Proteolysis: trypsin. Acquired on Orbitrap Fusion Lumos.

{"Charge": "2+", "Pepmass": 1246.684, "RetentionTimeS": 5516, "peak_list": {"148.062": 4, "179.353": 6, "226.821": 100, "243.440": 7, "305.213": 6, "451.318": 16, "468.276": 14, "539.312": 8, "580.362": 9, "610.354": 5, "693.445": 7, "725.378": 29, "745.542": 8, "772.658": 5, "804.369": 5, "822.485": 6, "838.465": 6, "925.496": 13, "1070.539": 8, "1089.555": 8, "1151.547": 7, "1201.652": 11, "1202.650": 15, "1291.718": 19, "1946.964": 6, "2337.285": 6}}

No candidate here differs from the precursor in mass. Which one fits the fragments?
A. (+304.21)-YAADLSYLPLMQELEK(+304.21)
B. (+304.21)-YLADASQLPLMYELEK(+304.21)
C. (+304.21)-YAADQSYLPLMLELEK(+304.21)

A, peptide (+304.21)-YAADLSYLPLMQELEK(+304.21).

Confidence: 0.99
Fragment annotation: cleaved tag at 305.213; y1 at 451.318; b1 at 468.276; b2 at 539.312; y2 at 580.362; b3 at 610.354; y3 at 693.445; b4 at 725.378; y4 at 822.485; b5 at 838.465; b6 at 925.496; b7-H2O at 1070.539; b8 at 1201.652; b8 M+1 at 1202.650; y8 at 1291.718